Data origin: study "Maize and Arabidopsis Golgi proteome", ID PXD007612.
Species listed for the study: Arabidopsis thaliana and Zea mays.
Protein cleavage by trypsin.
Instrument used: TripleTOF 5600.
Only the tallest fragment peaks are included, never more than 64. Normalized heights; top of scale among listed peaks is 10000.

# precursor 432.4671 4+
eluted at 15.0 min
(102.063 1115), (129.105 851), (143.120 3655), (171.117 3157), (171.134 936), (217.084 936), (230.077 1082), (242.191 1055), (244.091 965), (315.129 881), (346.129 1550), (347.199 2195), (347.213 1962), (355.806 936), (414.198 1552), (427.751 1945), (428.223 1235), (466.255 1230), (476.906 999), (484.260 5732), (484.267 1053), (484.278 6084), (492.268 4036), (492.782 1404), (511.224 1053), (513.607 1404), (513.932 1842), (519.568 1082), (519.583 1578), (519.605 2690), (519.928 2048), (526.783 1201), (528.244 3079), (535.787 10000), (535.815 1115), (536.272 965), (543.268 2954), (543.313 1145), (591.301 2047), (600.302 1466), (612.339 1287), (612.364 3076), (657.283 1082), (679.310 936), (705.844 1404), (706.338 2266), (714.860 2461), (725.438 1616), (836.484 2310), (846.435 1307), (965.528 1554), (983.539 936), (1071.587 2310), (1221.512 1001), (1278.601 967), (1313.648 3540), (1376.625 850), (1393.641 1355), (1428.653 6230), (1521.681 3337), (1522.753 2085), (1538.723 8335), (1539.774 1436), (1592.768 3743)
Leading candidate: VAQDNESEELKHTAR
Reliability: near certain, 99%
Formula: C70H115N23O28
Precursor error: +6.4 ppm
Explained intensity: 66%
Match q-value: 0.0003
Observed mass: 1725.839 Da
Order not shown by the fragments: T13-R15
Interpreted peaks: 143.12 = a2 | 171.12 = b2 | 217.08 = int. ES | 230.08 = int. DN | 242.19 = int. LK | 244.09 = int. QD | 315.13 = int. AQD | 346.13 = int. ESE | 347.20 = y3 | 414.20 = b4 | 427.75 = y7²⁺ | 428.22 = p-NH3⁴⁺ | 466.26 = y4-H2O | 476.91 = y12³⁺ | 484.26 = y4 | 492.27 = y8²⁺ | 511.22 = b5-NH3 | 519.58 = y13³⁺ | 526.78 = y9-H2O²⁺ | 528.24 = b5 | 535.79 = y9²⁺ | 543.27 = y14³⁺ | 591.30 = y10-H2O²⁺ | 600.30 = y10²⁺ | 612.36 = y5 | 657.28 = b6 | 705.84 = y12-H2O²⁺ | 706.34 = y12-NH3²⁺ | 714.86 = y12²⁺ | 725.44 = y6 | 836.48 = y7-H2O | 965.53 = y8-H2O | 983.54 = y8 | 1313.65 = y11 | 1428.65 = y12 | 1538.72 = y13-H2O